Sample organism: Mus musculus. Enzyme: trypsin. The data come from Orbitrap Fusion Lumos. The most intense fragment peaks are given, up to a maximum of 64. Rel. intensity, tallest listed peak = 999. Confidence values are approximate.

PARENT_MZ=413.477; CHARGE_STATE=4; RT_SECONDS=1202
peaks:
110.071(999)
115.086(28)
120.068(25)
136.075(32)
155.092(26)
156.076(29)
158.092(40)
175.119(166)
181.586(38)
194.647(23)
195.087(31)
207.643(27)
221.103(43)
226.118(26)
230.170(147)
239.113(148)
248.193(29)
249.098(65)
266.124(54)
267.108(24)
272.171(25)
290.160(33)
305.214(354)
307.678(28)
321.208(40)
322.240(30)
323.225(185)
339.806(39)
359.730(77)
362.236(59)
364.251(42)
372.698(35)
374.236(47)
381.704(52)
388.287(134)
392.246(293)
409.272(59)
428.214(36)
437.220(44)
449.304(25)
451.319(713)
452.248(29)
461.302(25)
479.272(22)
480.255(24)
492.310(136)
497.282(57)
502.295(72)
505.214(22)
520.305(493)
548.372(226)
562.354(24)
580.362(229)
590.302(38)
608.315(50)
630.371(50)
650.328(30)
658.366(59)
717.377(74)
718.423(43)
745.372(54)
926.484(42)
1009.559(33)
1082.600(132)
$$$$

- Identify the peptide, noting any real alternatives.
    HTLQQHQETPK(+304.21) | 99%

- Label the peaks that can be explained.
  m/z 110.071: imm. H
m/z 221.103: b2-H2O
m/z 239.113: b2
m/z 305.214: whole tag
m/z 428.214: b7-H2O++
m/z 437.220: b7++
m/z 451.319: y1
m/z 480.255: b4
m/z 548.372: y2
m/z 590.302: b5-H2O
m/z 608.315: b5
m/z 717.377: a6
m/z 745.372: b6

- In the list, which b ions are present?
  b2, b4, b5, b6 and b7.

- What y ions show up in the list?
  y1 and y2.

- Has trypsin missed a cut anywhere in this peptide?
  No, none.

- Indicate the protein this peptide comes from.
  FMR1-interacting protein NUFIP2 (Nufip2, Q5F2E7), residues 80 to 90.